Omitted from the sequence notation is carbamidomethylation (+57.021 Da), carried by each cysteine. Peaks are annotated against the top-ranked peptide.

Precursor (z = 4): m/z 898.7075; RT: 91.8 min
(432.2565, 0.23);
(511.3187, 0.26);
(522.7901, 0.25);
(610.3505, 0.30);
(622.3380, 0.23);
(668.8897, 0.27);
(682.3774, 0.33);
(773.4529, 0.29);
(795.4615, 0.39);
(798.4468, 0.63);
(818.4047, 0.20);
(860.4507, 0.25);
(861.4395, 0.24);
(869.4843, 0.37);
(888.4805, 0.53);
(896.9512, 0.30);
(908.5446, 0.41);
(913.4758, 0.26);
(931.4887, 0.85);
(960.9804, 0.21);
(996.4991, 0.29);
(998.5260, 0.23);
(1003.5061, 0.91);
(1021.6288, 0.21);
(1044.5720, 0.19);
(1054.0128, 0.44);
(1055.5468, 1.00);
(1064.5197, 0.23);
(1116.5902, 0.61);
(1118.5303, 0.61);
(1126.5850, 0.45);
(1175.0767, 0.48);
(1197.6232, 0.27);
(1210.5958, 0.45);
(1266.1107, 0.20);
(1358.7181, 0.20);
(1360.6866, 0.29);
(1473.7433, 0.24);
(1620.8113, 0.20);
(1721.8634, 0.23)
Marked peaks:
y3 +EKR: 432.26
y6 +LLD: 773.45
y7 +D: 888.48
y8 +N[Deamidated]: 1003.51
y9 +L: 1116.59
y11 +EI: 1358.72
y12 +D: 1473.74
y13 +F: 1620.81
y14 +T: 1721.86
y14++: 861.44
y15++ +A: 896.95
y16++ +Q: 960.98
y17++ +A: 996.50
y18++ +D: 1054.01
y19++ +E: 1118.53
y20++ +L: 1175.08
y21++ +A: 1210.60
b8: 860.45
b9 +A: 931.49
b10 +L: 1044.57
y22-NH3++: 1266.11
b9-H2O: 913.48
Sequence: LALQTFDAALQALEDAQATFDEILN[Deamidated]DLLDEKR
Match confidence: 99%
Mods: deamidation on N25
Monoisotopic mass: 3590.7992 Da
Precursor mass error: +0.5 ppm
Explained intensity: 56%
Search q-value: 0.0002
Taxon: Cupriavidus necator
Neutral mass: 3590.801 Da
Residues whose order the peaks leave open: L1-A8, E22-I23, L27-D29, E30-R32

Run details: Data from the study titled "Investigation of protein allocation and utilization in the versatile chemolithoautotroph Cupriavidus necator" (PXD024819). Sample origin: Cupriavidus necator H16. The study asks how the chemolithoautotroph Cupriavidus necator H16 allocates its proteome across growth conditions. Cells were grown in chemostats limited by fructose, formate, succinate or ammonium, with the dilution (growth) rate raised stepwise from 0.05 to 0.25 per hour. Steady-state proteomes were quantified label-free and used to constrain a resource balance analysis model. Protease for the digest: trypsin. Acquisition: HCD on Q Exactive HF.